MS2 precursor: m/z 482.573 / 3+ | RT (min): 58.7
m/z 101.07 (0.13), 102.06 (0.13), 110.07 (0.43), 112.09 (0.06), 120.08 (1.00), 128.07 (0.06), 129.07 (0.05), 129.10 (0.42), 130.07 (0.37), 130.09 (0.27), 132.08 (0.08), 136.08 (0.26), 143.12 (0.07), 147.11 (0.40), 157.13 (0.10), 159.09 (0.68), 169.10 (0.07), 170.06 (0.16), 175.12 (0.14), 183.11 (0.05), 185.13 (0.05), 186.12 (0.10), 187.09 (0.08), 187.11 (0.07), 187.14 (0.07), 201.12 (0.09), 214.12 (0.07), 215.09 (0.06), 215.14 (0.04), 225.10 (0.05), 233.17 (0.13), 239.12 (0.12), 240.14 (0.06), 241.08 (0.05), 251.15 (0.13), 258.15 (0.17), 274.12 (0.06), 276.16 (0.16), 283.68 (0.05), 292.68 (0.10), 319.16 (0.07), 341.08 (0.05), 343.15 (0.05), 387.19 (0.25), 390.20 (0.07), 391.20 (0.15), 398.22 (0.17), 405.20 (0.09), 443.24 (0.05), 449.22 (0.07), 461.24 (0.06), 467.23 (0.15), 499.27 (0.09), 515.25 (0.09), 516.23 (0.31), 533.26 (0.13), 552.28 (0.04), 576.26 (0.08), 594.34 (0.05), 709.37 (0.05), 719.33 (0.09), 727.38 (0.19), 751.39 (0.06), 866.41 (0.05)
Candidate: FLHTLDWQEEK, almost certain, 99%
PTMs: none
Molecular formula: C67H96N16O20
Calculated mass: 1444.6987 Da
Intensity explained: 69%
Bonds covered: 7 of 10
Organism: Homo sapiens
Measured neutral mass: 1444.697 Da
Residues the ladder does not order: F1-H3, L5-D6
Assigned peaks:
147.11 y1
276.16 y2
405.20 y3
533.26 y4
719.33 y5
398.22 b3
499.27 b4
727.38 b6
129.10 y1-H2O
130.09 y1-NH3
258.15 y2-H2O
130.07 y2-NH3++
387.19 y3-H2O
515.25 y4-H2O
516.23 y4-NH3
594.34 b5-H2O
709.37 b6-H2O
233.17 a2
187.14 internal TL-CO
215.14 internal TL
239.12 internal HT
251.15 internal LH
467.23 internal HTLD
101.07 immonium Q
102.06 immonium E
110.07 immonium H
120.08 immonium F
159.09 immonium W

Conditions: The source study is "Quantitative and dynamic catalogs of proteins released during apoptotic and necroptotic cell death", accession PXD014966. Sample source (organism): Homo sapiens. Experimental condition: time: 7 h; method: label-free. Peptides were produced with trypsin as the protease. Fragmentation technique: HCD.